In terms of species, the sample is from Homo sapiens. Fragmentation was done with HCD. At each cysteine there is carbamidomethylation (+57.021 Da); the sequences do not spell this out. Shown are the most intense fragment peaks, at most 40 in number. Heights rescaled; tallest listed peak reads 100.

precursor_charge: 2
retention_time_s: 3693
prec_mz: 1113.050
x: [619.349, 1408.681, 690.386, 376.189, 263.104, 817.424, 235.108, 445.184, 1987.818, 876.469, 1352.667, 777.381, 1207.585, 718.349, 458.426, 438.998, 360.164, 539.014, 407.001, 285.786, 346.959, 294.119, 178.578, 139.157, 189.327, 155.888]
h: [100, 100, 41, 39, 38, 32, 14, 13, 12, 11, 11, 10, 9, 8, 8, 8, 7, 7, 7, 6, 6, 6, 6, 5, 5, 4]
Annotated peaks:
619.35 → y5
690.39 → y6 +A
876.47 → y7 +W
1408.68 → y13
263.10 → b2 +DF
376.19 → b3 +I
718.35 → b6 +LDN
235.11 → a2
Peptide: DFILDNVGGSTETWAPDFLK - high
PTMs: none
Molecular formula: C102H149N23O33
Explained intensity: 68%
Backbone bonds with an ion: 7 of 19
Protein: NAD(P)H oxidoreductase RTN4IP1, mitochondrial (RTN4IP1, Q8WWV3)
Location: 271-290
Species: Homo sapiens
Neutral mass: 2224.085 Da
Residues the ladder does not order: D1-F2, L4-N6, G8-T13, P16-K20